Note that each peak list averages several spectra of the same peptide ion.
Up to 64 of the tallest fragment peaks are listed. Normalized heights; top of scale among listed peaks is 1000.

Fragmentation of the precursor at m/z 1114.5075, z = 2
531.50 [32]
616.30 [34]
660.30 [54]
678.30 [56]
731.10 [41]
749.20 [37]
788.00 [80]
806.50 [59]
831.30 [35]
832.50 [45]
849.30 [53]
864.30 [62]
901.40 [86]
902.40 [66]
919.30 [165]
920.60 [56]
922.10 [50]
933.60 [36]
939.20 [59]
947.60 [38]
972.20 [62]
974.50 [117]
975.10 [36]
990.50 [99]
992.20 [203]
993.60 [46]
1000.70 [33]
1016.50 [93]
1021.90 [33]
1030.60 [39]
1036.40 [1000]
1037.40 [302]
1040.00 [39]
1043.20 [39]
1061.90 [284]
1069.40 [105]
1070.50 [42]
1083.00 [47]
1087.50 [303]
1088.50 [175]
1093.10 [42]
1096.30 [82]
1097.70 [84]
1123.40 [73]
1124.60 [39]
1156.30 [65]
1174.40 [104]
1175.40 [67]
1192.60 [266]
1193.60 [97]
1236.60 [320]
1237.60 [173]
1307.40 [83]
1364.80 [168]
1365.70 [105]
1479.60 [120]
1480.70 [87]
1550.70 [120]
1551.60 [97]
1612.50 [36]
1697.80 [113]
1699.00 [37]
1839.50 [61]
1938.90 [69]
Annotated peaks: [(616.30, "y5"), (660.30, "b6-H2O"), (678.30, "b6"), (749.20, "b7"), (849.30, "y15²⁺"), (864.30, "b8"), (974.50, "b10-H2O"), (992.20, "b10"), (1036.40, "y8"), (1037.40, "y8 M+1"), (1087.50, "b11-H2O"), (1088.50, "b11-H2O M+1"), (1123.40, "y9"), (1124.60, "y9 M+1"), (1174.40, "b12-H2O"), (1175.40, "b12-H2O M+1"), (1192.60, "b12"), (1193.60, "b12 M+1"), (1236.60, "y10"), (1237.60, "y10 M+1"), (1307.40, "y11"), (1364.80, "y12"), (1365.70, "y12 M+1"), (1479.60, "y13"), (1480.70, "y13 M+1"), (1550.70, "y14"), (1551.60, "y14 M+1"), (1612.50, "b15"), (1697.80, "y15"), (1699.00, "y15 M+1"), (1938.90, "b18")]
Call: ADSAWFADGAISPC[Carbamidomethyl]YNLVDR, probability 99%
Chemical formula: C98H142N26O32S | Monoisotopic mass: 2227.0004 Da | Explained intensity: 68% | Backbone bonds with an ion: 10 of 19 | Order not shown by the fragments: A1-W5, P13-Y15, N16-V18, D19-R20

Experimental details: The sample originates from Schizosaccharomyces pombe. The fragments were produced by CID. Expect fragment mass errors of up to 0.5 m/z.